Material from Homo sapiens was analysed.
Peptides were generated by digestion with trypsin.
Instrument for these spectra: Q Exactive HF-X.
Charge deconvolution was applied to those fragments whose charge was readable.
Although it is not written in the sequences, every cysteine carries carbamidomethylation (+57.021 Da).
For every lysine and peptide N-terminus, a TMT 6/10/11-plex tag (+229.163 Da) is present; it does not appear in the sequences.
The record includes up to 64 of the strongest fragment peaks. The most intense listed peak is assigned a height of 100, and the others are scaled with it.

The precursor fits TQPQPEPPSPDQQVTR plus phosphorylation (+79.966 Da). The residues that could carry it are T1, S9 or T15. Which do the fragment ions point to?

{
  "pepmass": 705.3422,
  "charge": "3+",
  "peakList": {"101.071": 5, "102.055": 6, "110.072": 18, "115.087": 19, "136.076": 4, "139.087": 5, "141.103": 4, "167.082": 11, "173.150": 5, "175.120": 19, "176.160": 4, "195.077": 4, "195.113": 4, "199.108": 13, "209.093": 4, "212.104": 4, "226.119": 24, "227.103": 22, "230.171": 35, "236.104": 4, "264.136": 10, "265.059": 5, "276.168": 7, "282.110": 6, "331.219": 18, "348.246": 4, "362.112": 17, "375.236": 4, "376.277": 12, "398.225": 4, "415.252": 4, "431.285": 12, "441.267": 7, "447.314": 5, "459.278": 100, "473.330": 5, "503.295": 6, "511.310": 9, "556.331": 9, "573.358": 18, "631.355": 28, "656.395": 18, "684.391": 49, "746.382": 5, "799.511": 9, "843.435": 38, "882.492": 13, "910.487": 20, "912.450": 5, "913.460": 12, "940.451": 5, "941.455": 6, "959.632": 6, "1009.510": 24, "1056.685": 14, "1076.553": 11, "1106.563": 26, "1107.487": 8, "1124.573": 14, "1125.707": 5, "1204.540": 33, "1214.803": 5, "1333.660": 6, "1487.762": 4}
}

The peptide is TQPQPEPPS(+79.97)PDQQVTR; the site is S9. For y2 at 276.168, y5 at 631.355 and y7 at 843.435, S9 gives a match and placement on T15 gives none. It is S9, and not T1, that fits b2 at 459.278, b4 at 684.391 and y10 at 1204.540.

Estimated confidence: 99%
Explained peaks:
175.120 y1
276.168 y2
375.236 y3
503.295 y4
631.355 y5
746.382 y6
843.435 y7
1107.487 y9
1204.540 y10
331.219 b1
459.278 b2
556.331 b3
684.391 b4
910.487 b6
912.450 y8-H3PO4
1009.510 y9-H3PO4
1106.563 y10-H3PO4
441.267 b2-H2O
431.285 a2
656.395 a4
882.492 a6
195.113 internal PP
199.108 internal PE-CO
209.093 internal PE-H2O
226.119 internal QP
227.103 internal PE
265.059 internal PS(+79.97)
362.112 internal PPS(+79.97)
101.071 imm Q
102.055 imm E
230.171 tag ion